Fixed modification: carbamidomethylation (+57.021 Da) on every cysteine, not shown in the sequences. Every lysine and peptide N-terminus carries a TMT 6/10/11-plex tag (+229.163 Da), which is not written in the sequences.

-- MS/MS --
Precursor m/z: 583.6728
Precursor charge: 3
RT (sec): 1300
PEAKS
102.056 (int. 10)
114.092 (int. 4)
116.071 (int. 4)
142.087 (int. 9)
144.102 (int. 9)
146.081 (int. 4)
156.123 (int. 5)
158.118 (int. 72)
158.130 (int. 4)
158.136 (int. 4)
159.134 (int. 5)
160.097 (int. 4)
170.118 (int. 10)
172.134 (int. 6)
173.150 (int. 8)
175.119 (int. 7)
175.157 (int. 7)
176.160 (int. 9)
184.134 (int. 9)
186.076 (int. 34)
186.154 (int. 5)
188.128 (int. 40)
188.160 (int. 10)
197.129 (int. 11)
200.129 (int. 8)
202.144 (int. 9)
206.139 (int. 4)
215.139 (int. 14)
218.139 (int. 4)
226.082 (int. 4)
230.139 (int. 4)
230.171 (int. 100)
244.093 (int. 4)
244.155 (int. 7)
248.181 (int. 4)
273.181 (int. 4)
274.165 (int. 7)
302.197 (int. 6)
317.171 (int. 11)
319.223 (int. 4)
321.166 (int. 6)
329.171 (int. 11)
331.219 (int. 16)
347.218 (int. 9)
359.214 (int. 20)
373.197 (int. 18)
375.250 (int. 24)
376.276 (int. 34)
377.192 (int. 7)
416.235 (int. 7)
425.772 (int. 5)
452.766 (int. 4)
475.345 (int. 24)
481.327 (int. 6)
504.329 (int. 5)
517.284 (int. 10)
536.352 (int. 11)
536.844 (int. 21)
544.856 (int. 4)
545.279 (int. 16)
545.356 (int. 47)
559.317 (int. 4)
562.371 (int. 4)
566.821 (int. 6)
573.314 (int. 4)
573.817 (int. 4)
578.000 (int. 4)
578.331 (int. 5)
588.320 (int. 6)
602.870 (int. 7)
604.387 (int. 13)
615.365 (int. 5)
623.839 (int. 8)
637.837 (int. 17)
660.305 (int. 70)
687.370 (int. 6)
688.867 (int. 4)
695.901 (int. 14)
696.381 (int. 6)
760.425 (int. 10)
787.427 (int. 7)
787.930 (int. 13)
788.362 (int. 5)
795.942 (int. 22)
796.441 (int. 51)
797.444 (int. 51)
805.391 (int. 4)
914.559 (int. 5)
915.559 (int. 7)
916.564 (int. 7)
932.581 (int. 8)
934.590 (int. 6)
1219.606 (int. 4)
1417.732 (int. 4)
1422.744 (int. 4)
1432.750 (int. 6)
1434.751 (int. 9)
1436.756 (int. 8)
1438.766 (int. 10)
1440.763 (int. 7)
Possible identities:
* EGEDQKEVK (prob. 99%)
Formula: C67[13C]12H132N15[15N]3O25
Precursor mass error: +2.3 ppm
Observed mass: 1747.997 Da
Order not shown by the fragments: none
Labelled peaks: cleaved tag at 230.171, b4 at 660.305, y5^2 at 545.356, y1 at 376.276, y2 at 475.345, y5-17^2 at 536.844, b1 at 359.214, b7^2 at 637.837, b3 at 545.279, a1 at 331.219, y8^2 at 695.901, y3 at 604.387, y5-18^2 at 536.352, immonium E at 102.056, a3 at 517.284, y6^2 at 602.870, b2 at 416.235, b8^2 at 687.370, y4^2 at 481.327, internal-QKE at 615.365, b5 at 788.362, parent-17^3 iso1 at 578.331, b6^2 iso1 at 573.817, parent-17^3 at 578.000, b6^2 at 573.314

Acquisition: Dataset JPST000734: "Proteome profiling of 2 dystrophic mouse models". The sample was obtained from Mus musculus. Recorded for this sample: strain: C57BL/6 background; material: tibialis anterior muscle; health: mixed: healthy and Duchenne muscular dystrophy models; time: 16 weeks of age; multiplexed genotypes: wild type, mdx, mdx52 (3 mice each); fraction: IEF fraction 43. Proteolysis: trypsin. The spectra come from Q Exactive, and fragmentation was by HCD.